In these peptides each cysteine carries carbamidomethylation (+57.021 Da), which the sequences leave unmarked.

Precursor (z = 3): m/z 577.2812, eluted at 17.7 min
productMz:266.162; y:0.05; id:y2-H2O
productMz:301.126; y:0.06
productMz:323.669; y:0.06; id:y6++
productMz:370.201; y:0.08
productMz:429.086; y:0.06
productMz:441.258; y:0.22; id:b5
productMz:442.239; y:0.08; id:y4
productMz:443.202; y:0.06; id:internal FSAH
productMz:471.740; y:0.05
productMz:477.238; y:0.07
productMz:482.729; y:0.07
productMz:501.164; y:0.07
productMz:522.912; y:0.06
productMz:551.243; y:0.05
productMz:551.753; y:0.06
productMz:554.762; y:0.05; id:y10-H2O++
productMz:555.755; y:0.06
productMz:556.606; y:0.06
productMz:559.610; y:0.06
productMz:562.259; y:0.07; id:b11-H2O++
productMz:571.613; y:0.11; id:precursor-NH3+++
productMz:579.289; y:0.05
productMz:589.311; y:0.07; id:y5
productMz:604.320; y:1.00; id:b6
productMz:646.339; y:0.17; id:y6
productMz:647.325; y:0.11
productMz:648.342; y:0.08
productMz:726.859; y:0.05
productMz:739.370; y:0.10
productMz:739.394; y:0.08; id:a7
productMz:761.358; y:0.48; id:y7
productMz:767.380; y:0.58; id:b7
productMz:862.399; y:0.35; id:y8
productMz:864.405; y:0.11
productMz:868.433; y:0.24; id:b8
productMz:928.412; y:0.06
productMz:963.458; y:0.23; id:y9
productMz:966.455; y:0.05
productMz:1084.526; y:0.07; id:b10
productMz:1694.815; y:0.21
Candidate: RVAGGYYTTDGFSAHK (very strong, 99%)
Calculated monoisotopic mass: 1728.8220 Da; Error: -0.1 ppm; Share of listed intensity explained: 71%; Bonds covered: 8 of 15; Residues the ladder does not order: R1-G5, S13-K16

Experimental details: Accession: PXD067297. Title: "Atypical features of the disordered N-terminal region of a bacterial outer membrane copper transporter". Species sampled: Caulobacter vibrioides NA1000. Recorded for this sample: strain: NA1000; medium: PYE. Digestion was done with trypsin. Instrument: timsTOF Pro.